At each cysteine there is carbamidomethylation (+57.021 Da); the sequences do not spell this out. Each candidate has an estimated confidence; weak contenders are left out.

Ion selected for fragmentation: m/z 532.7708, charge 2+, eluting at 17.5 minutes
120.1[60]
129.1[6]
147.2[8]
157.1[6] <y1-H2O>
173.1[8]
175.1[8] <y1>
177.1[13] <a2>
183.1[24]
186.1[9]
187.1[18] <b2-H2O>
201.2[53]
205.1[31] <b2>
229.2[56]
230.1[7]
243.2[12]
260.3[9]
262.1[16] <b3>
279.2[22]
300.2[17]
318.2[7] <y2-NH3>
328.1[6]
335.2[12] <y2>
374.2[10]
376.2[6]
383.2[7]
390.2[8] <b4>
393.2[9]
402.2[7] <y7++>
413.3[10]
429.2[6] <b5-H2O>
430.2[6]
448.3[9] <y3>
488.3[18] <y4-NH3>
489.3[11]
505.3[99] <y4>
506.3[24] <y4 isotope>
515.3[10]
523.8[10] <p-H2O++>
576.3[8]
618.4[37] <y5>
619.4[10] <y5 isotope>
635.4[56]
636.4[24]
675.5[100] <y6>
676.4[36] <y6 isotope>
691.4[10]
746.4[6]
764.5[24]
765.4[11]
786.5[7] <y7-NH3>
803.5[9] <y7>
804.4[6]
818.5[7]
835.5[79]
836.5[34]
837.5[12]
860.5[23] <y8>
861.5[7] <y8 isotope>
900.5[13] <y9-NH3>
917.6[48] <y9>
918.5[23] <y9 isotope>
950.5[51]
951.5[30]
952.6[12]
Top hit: FGGQGIGLCR [firm, 99%]
PTMs: only the fixed ones; Molecular formula: C45H73N15O13S; Calculated mass: 1063.5233 Da; Precursor mass error: +3.5 ppm; Matched intensity: 45%; Cleavages seen: 9 of 9; Protein: pyruvate, phosphate dikinase (Nmar_0951, A9A2D6); Location: 555-564; Protein's organism: Nitrosopumilus maritimus; Neutral mass: 1063.527 Da

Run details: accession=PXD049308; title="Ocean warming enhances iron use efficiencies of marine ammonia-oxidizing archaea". In terms of species, the sample is from Nitrosopumilus maritimus SCM1. Recorded for this sample: strain: SCM1; material: whole cells; medium: trace metal clean medium with 1 mM ammonia. Protein digestion was performed with trypsin. Mass spectrometer used: Orbitrap Fusion. Fragment m/z values are accurate only to about 0.5.